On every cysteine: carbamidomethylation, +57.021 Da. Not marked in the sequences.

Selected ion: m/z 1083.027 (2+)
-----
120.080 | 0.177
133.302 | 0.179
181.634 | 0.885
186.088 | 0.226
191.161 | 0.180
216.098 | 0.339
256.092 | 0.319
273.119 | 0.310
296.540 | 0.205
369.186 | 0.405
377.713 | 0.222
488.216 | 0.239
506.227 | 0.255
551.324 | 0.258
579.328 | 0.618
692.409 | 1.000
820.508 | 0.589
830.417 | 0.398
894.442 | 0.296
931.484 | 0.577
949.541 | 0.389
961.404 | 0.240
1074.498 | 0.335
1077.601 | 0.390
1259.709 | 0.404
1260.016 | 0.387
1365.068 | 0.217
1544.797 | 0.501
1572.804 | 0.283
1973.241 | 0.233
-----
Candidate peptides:
- [Gln->pyro-Glu]-QTRPILKEQSSSSFSQGQSS: 0.90
Elemental formula: C90H145N27O35; Calculated mass: 2164.0396 Da; Protein: Keratin, type I cytoskeletal 16 (KRT16, P08779); Protein's organism: Homo sapiens; Residues the ladder does not order: Q1-R3, P4-I5, S10-F14, G17-S20
Fragment matches:
- 120.080: imm F
- 186.088: int(QG)
- 216.098: int(QS)
- 273.119: int(SQG)
- 369.186: b3
- 488.216: y5-H2O
- 506.227: y5
- 579.328: b5
- 692.409: b6
- 820.508: b7
- 830.417: b15++
- 894.442: b16++
- 949.541: b8
- 1074.498: p-NH3++
- 1077.601: b9
- 1544.797: a14
- 1572.804: b14

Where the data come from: Species of origin: Mus musculus. Cleaved with trypsin. The instrument was Orbitrap Eclipse, and the fragmentation method was HCD.